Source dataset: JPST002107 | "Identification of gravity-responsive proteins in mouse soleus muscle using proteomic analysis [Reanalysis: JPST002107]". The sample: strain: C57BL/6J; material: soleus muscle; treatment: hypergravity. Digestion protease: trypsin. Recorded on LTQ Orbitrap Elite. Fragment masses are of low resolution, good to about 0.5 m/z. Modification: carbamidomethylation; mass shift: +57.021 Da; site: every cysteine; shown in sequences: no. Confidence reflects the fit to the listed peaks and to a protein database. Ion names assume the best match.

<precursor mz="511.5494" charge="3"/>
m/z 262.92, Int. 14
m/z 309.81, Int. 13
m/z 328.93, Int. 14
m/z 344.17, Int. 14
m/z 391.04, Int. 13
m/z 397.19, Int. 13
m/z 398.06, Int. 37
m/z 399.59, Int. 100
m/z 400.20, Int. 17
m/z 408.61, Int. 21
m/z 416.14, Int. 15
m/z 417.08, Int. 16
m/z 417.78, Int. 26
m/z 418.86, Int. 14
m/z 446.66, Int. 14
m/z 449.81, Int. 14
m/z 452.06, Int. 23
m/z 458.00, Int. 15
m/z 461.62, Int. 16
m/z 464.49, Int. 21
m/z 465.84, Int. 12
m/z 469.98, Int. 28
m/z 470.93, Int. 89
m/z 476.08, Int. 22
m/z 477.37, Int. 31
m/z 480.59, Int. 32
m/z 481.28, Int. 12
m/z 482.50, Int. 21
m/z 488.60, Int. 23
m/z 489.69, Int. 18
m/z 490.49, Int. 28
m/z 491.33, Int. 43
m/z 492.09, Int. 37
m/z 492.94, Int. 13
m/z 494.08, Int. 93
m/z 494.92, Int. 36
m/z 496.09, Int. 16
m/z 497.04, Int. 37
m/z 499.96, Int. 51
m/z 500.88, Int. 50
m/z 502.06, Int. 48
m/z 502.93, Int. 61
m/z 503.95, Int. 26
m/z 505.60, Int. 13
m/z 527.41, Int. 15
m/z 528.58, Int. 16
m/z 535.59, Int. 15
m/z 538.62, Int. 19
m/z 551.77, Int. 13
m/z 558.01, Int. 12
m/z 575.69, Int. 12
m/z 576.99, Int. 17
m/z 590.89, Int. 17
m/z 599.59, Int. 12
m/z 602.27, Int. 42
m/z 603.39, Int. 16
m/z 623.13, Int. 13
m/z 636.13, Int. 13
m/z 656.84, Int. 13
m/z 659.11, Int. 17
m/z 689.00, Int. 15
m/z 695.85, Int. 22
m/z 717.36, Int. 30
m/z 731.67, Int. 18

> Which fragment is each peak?
y4 (527.41), b5 (602.27), b6 (717.36), b5 M+1 (603.39)

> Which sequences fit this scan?
ACRDVDECQHSR
Certainty: 0.99

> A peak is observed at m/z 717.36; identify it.
For m/z 717.36, the assignment is b6: the first 6 residues (ACRDVD), charge 1+.